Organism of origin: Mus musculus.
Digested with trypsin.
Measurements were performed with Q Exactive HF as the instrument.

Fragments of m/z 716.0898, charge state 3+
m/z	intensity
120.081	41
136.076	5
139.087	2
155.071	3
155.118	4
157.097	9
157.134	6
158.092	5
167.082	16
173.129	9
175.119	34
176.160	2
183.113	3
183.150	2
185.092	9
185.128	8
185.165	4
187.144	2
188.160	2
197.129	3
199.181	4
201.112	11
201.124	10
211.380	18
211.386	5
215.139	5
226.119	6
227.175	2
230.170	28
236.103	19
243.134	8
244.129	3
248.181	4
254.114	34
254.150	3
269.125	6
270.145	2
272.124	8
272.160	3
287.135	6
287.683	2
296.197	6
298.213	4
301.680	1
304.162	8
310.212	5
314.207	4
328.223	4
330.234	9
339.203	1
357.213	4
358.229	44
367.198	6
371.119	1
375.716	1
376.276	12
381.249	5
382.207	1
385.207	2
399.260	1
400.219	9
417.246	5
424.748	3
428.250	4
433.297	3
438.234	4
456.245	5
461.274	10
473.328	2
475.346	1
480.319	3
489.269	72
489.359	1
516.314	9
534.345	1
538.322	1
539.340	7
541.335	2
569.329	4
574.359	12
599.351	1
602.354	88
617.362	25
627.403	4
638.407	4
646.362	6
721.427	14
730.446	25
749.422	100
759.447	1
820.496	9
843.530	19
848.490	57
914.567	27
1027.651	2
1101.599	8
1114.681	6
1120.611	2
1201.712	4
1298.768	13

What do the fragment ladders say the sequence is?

The precursor is at m/z 716.0898, its charge is 3+, and its neutral mass is 2145.248 Da.

y ions in order from the C-terminus, measured from water plus a proton (19.018):
y1 175.119: +156.101 = R
y2 304.162: +129.043 = E
y3 417.246: +113.084 = L/I
y4 516.314: +99.068 = V
y5 617.362: +101.048 = T
y6 730.446: +113.084 = L/I
y7 843.530: +113.084 = L/I
y8 914.567: +71.037 = A
y9 1027.651: +113.084 = L/I
y10 1114.681: +87.030 = S
y11 1201.712: +87.031 = S
y12 1298.768: +97.056 = P
From the last y ion to the whole peptide (MH+): 847.49 = a stretch that the mass alone does not identify

Beginning at a proton (1.007), read the b ions from the N-terminus:
b1 358.229: +357.222 = Q with the terminal +229.16
b2 489.269: +131.040 = M
b3 602.354: +113.085 = L/I
b4 749.422: +147.068 = F
b5 848.490: +99.068 = V

The matched peptide reads [+229.1629]-QMIFVPSSIALLTVLER and has a calculated mass of 2145.243 Da. The steps do not tell L from I, so the letters chosen there are not shown by the ladders.

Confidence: 0.99
Annotated peaks:
  120.081 imm(F)
  157.097 internal PS-CO
  157.134 internal IA-CO
  158.092 y1-NH3
  167.082 internal PS-H2O
  173.129 internal SI-CO
  175.119 y1
  183.113 internal SI-H2O
  185.092 internal PS
  185.128 internal IA
  187.144 internal LT-CO
  197.129 internal VP
  199.181 internal LL-CO
  201.124 internal SI
  215.139 internal LT
  227.175 internal LL
  230.170 intact tag
  243.134 internal LE
  254.114 internal PSS-H2O
  254.150 internal SIA-H2O
  272.124 internal PSS
  272.160 internal SIA
  287.135 y2-NH3
  296.197 internal LTV-H2O
  298.213 internal IAL
  304.162 y2
  310.212 internal LLT-H2O
  314.207 internal LTV
  328.223 internal LLT
  330.234 a1
  357.213 y6-NH3^2+
  358.229 b1
  385.207 internal PSSI
  399.260 internal ALLT
  400.219 y3-NH3
  417.246 y3
  456.245 internal PSSIA
  461.274 a2
  489.269 b2
  516.314 y4
  569.329 internal PSSIAL
  574.359 a3
  599.351 y5-H2O
  602.354 b3
  617.362 y5
  721.427 a4
  730.446 y6
  749.422 b4
  820.496 y15-H2O^2+
  843.530 y7
  848.490 b5
  914.567 y8
  1027.651 y9
  1101.599 b8-H2O
  1114.681 y10
  1201.712 y11
  1298.768 y12